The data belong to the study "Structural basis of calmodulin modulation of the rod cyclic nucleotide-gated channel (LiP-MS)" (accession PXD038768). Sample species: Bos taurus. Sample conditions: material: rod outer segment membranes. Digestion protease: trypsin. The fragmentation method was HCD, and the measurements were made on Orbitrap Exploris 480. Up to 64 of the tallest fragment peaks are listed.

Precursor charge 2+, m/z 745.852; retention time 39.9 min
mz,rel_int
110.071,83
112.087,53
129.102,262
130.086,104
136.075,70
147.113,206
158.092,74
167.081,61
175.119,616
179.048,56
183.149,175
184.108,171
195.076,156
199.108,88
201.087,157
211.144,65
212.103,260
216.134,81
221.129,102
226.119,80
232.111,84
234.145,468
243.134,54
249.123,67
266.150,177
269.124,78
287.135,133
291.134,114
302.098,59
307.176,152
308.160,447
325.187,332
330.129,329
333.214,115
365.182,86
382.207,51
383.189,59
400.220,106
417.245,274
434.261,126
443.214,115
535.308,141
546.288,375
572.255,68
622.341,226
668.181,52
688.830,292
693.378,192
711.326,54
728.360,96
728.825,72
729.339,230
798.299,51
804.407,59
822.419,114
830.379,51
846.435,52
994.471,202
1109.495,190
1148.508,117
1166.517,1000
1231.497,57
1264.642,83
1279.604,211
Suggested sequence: NPLGDD[+57.0215]EASTTVSK (prob. 85%)
PTMs: carbamidomethylation on D6
Chemical formula: C60H99N17O27
Calculated mass: 1489.6896 Da
Cleavages seen: 13 of 13
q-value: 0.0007
Precursor neutral mass: 1489.689 Da
What each peak is: {"y(1)-H2O": 129.102, "y(1)-NH3": 130.086, "y(1)": 147.113, "int(PL-CO)": 183.149, "a(2)": 184.108, "b(2)-NH3": 195.076, "int(EA)": 201.087, "int(PL)": 211.144, "b(2)": 212.103, "y(2)-H2O": 216.134, "y(2)": 234.145, "int(D[+57.0215]E)": 302.098, "b(3)-H2O": 307.176, "b(3)-NH3": 308.160, "b(3)": 325.187, "y(3)": 333.214, "b(4)-NH3": 365.182, "b(4)": 382.207, "y(4)": 434.261, "y(5)": 535.308, "y(6)": 622.341, "y(13)++": 688.830, "y(7)": 693.378, "y(8)-H2O": 804.407, "y(8)": 822.419, "y(9)": 994.471, "y(10)": 1109.495, "y(11)-H2O": 1148.508, "y(11)": 1166.517, "y(12)": 1279.604}